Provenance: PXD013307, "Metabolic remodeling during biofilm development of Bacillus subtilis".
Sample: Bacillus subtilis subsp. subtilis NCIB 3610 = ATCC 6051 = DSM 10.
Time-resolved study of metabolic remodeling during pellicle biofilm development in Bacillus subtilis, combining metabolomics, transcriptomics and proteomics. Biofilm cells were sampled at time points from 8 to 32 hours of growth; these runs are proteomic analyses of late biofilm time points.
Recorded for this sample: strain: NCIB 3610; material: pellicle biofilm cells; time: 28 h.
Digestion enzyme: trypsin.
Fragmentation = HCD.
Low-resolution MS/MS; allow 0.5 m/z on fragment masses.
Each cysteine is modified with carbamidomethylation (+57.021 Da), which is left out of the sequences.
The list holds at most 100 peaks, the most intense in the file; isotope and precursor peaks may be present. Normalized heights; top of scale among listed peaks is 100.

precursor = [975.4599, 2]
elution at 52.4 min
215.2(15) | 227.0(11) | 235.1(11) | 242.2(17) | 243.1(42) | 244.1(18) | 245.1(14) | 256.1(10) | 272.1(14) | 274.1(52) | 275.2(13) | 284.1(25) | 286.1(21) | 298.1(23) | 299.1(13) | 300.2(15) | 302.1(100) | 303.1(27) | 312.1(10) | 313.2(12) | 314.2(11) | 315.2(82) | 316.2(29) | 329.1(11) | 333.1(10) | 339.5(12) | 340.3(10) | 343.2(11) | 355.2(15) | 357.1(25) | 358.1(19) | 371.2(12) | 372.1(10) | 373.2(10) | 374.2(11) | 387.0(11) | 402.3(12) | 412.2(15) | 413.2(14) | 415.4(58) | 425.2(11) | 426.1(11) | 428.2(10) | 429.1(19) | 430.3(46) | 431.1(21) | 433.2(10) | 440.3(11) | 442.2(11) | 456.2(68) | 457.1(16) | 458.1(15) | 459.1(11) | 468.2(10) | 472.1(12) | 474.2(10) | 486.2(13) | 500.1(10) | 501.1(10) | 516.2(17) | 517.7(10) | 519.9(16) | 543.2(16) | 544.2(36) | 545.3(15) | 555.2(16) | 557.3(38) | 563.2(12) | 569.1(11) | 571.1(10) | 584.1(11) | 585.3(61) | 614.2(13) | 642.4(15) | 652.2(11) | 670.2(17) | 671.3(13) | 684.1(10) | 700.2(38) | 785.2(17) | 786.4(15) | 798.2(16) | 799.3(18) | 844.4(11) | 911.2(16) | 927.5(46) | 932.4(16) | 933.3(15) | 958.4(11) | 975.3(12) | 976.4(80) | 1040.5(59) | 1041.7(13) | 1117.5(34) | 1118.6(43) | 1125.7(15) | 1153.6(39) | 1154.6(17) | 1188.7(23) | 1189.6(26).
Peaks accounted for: 315.2 y3 +PAK, 430.3 y4 +D, 543.2 y5 +I, 1117.5 y10, 1188.7 y11 +A, 302.1 b2 +DW, 415.4 b3 +L, 544.2 b4 +E, 412.2 y4-18, 284.1 b2-18, 274.1 a2, 545.3 b4 13C
Plausible peptides: {"DWLEMSAGQFNQIDPAK": "99%"}
Formula: C86H128N22O28S
Intensity explained: 24%
Bond coverage: 8 of 16
Protein: Trifunctional nucleotide phosphoesterase protein YfkN (yfkN, O34313)
Protein's organism: Bacillus subtilis
Precursor neutral mass: 1948.905 Da
Order taken from the database: D1-W2, M5-S6, G8-Q12, P15-K17